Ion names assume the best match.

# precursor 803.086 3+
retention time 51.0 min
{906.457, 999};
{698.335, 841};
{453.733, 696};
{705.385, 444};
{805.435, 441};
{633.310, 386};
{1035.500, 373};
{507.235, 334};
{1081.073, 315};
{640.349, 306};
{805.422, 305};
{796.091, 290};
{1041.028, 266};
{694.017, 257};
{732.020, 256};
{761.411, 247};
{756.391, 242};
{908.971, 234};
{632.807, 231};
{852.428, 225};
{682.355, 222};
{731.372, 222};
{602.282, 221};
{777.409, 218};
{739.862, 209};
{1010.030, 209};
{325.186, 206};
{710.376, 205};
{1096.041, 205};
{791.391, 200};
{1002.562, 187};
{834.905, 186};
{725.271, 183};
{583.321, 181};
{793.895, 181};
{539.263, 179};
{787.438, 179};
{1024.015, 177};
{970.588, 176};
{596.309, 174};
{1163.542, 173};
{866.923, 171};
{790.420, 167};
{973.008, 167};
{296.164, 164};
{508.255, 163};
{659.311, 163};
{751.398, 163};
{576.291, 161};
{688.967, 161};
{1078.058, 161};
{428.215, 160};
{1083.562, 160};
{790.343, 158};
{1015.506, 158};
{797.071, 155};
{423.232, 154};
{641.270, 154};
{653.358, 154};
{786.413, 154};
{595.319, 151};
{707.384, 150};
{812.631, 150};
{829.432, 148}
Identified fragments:
ion	m/z
y8	906.457
y8++	453.733
y9 +E	1035.500
y11++ +TQ	632.807
b6	705.385
y7-H2O	791.391
y19-H2O++	1096.041
precursor-H2O+++	797.071
int. PEITQE	698.335
Peptide: VVYTELVPEITQEPDYEAALK, good, 90%
PTMs: none; Share of listed intensity explained: 27%; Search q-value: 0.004; Organism: Phocaeicola dorei; Observed mass: 2406.236 Da; Residues whose order the peaks leave open: V1-L6, V7-I10, T11-Q12, P14-K21

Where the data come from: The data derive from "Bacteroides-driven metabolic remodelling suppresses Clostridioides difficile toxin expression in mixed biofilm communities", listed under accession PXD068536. This one is from Phocaeicola dorei CL02T00C15. The study asks how Bacteroides species change Clostridioides difficile toxin expression in mixed biofilms. Proteomics compares Phocaeicola (Bacteroides) dorei biofilms grown alone with biofilms co-cultured with C. difficile, three biological replicates each. Conditions of this sample: strain: CL02T00C15; medium: SAB+ broth. For digestion, trypsin was used. Instrument for these spectra: timsTOF Pro.